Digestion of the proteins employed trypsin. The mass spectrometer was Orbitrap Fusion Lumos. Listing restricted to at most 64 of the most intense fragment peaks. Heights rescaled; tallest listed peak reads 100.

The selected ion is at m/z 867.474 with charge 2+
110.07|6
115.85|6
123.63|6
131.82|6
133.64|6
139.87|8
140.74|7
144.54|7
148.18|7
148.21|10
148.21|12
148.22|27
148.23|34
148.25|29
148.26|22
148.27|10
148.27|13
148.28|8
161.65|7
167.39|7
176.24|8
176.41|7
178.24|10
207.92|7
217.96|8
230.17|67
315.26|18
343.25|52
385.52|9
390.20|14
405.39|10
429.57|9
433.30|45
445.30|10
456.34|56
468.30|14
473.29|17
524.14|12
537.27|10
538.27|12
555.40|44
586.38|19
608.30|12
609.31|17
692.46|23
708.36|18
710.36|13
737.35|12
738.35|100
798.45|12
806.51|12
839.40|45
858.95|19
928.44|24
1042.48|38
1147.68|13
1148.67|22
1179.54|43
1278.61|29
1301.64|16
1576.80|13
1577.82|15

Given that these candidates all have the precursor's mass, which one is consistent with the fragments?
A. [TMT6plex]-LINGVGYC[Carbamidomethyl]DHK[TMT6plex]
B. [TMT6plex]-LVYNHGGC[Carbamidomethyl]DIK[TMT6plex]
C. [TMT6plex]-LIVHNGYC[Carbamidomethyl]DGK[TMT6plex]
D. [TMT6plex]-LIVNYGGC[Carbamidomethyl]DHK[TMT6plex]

The answer is C.

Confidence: 0.99
Ions assigned: 110.07 [H immonium] | 230.17 [cleaved tag] | 315.26 [a1] | 343.25 [b1] | 433.30 [y2] | 456.34 [b2] | 555.40 [b3] | 692.46 [b4] | 708.36 [y4] | 806.51 [b5] | 858.95 [p-NH3^2] | 928.44 [y6] | 1042.48 [y7] | 1179.54 [y8] | 1278.61 [y9] | 1301.64 [b9]